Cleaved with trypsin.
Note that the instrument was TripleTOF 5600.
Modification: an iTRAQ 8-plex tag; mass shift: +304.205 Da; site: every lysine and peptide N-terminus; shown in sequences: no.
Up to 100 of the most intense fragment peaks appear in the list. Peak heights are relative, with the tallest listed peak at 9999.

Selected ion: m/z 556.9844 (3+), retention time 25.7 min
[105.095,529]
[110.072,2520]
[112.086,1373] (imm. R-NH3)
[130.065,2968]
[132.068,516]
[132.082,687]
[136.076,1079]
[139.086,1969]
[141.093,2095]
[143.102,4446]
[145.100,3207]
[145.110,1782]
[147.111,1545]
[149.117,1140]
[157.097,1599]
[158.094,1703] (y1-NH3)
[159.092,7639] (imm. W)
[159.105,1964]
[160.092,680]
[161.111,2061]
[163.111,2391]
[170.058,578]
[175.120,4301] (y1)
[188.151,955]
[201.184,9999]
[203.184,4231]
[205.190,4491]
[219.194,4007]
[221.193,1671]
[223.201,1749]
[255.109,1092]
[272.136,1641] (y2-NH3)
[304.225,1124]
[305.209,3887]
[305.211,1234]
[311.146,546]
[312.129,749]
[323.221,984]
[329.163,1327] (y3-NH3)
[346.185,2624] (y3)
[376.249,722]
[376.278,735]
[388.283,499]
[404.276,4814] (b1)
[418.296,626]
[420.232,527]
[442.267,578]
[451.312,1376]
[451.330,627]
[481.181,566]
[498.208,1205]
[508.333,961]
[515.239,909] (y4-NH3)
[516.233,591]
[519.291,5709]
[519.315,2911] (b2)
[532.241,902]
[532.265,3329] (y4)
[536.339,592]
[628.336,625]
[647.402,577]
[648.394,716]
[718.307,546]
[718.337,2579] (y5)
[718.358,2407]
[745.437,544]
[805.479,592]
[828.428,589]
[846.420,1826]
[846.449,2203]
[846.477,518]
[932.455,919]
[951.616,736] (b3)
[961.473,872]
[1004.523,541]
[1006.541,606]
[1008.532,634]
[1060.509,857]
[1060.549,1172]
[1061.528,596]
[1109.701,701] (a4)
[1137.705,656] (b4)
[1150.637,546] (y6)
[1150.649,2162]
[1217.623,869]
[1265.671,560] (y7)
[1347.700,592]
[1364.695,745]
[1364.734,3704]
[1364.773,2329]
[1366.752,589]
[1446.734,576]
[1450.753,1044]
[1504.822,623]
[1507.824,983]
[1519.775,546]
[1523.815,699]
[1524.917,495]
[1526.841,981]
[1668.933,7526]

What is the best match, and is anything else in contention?
VDKWWGNR (prob. 0.99)